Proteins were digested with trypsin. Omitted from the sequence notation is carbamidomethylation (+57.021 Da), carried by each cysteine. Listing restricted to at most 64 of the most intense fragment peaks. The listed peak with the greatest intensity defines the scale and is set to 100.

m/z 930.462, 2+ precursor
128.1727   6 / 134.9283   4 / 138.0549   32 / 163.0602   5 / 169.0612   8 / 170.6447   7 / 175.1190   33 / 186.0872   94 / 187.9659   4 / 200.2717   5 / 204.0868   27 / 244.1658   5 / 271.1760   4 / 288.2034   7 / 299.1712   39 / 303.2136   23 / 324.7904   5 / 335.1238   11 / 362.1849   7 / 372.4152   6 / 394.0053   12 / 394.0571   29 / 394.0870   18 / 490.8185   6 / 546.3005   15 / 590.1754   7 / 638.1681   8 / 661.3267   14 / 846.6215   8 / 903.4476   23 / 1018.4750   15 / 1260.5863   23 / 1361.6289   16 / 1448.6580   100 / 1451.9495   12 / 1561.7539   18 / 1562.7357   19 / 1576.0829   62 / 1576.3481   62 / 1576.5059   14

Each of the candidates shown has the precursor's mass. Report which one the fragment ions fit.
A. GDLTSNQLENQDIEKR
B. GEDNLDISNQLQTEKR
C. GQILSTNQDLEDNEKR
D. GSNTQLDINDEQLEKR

Chosen: C (GQILSTNQDLEDNEKR). Matched b and y ion counts: 2 for A, 2 for B, 12 for C and 2 for D.

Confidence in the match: very high
Fragment ions: 1448.66 (y(12)); 186.09 (b(2)); 299.17 (b(3)); 175.12 (y(1)); 903.45 (y(7)); 303.21 (y(2)); 1260.59 (y(10)); 1561.75 (y(13)); 1361.63 (y(11)); 546.30 (y(4)); 1018.48 (y(8)); 661.33 (y(5)); 169.06 (b(2)-NH3); 271.18 (a(3))